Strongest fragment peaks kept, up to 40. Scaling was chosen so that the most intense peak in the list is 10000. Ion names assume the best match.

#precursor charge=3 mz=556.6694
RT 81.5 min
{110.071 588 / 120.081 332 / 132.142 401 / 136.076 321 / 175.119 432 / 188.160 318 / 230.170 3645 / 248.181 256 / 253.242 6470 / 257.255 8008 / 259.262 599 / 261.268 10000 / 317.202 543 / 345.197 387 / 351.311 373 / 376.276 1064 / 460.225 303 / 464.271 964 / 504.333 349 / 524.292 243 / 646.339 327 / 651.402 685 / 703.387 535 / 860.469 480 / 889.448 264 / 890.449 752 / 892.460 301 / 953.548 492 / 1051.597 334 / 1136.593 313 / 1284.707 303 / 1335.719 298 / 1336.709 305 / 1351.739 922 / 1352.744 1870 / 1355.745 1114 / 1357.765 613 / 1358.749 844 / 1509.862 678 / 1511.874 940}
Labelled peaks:
376.28 → y1
504.33 → y2
651.40 → y3
317.20 → b1
120.08 → imm. F
230.17 → tag ion
Leading candidate: (+229.16)-SVK(+229.16)EDFQK(+229.16)
Match confidence: 90%
Mass error: +0.1 ppm
Share of listed intensity explained: 14%
Bond coverage: 4 of 7
Protein's organism: Mytilus galloprovincialis
Order not shown by the fragments: V2-D5

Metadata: The sample originates from Mytilus galloprovincialis. The sample: run type: fraction series; material: gills; mixed conditions: control, solvent control (acetone) and TDCPP 10 µg/L at 7 and 28 days; extract: high pH reversed-phase peptide fraction; fraction: fraction 5. The protease here was trypsin. For these measurements the instrument was LTQ Orbitrap Elite.